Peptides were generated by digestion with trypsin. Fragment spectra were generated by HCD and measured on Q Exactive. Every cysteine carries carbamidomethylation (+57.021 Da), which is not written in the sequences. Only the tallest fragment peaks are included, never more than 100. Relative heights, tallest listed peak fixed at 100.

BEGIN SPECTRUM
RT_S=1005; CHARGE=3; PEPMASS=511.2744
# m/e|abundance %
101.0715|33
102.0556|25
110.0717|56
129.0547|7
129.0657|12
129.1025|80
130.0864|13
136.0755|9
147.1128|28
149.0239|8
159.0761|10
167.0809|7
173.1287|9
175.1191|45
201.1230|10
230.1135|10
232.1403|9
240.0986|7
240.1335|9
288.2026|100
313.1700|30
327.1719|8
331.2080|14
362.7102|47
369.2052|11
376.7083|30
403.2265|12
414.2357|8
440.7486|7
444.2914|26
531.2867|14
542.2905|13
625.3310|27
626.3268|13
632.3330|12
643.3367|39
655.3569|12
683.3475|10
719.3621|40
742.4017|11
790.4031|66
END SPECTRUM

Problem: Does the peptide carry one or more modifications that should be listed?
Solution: No, none.

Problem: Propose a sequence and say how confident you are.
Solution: KGEVQTVASTQDLR (confident, 99%)

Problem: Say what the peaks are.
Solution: 288.2026 y2 | 790.4031 y7 | 175.1191 y1 | 719.3621 y6 | 643.3367 b6 | 101.0715 immonium Q | 313.1700 b6-18(2+) | 625.3310 b6-18 | 102.0556 immonium E | 531.2867 y4 | 542.2905 b5 | 403.2265 y3 | 632.3330 y5 | 742.4017 b7 | 159.0761 internal AS | 201.1230 internal TV | 230.1135 internal QT | 173.1287 internal TV-28 | 414.2357 b4